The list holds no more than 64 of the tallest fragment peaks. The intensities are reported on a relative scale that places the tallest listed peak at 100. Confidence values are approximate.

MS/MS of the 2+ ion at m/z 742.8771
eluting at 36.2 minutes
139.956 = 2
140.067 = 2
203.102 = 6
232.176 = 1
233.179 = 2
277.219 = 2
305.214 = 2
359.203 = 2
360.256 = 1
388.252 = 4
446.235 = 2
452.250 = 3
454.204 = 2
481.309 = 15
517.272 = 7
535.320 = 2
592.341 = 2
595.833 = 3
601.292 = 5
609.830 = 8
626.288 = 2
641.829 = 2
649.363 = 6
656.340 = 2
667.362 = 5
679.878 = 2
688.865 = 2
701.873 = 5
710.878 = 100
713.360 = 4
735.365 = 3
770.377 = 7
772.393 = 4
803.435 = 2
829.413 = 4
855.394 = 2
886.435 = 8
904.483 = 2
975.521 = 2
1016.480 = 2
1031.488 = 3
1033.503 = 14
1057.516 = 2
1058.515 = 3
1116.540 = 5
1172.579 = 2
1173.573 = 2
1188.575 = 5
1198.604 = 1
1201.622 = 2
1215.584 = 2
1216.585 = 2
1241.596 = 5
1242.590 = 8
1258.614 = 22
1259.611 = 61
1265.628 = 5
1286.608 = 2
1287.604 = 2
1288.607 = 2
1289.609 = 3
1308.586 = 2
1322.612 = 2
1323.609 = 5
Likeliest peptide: [TMTpro]-M[Oxidation]FGGPGTASRPS, probability 99%
Chemical formula: C57[13C]7H102N16[15N]2O20S
Precursor mass error: -1.2 ppm
Explained intensity: 46%
Bond coverage: 8 of 11
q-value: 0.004
Protein's organism: Homo sapiens
Measured neutral mass: 1483.740 Da
Cleavage: one end was not made by the enzyme
Order not shown by the fragments: P5-T7, P11-S12
Fragment assignments: {"y_2": 203.10, "intact tag": 305.21, "y_3": 359.20, "y_4": 446.24, "b_1": 452.25, "y_5": 517.27, "b_2-CH4SO": 535.32, "b_3-CH4SO": 592.34, "y_6-NH3": 601.29, "b_10^2": 641.83, "b_4-CH4SO": 649.36, "b_3": 656.34, "p-CH4SO^2": 710.88, "b_4": 713.36, "y_8": 772.39, "b_6-CH4SO": 803.44, "y_9": 829.41, "y_10": 886.44, "b_7-CH4SO": 904.48, "b_8-CH4SO": 975.52, "y_11-NH3": 1016.48, "y_11": 1033.50, "b_10-NH3": 1265.63}

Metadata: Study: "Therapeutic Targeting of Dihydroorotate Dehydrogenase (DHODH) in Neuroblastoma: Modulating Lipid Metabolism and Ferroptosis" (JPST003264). The biological source of the sample is Homo sapiens. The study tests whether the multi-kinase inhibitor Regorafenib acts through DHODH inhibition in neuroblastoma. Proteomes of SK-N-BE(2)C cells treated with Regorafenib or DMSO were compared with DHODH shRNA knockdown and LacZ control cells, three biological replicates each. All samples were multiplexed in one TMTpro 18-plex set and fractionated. Experimental condition: strain: SK-N-BE(2)C; material: cells; medium: DMEM with 10% fetal bovine serum; mixed conditions: Regorafenib vs DMSO vehicle, DHODH shRNA knockdown vs LacZ control; fraction: fraction 7. The proteins underwent trypsin digestion. Precursors were fragmented using HCD; instrument: Orbitrap Fusion Lumos.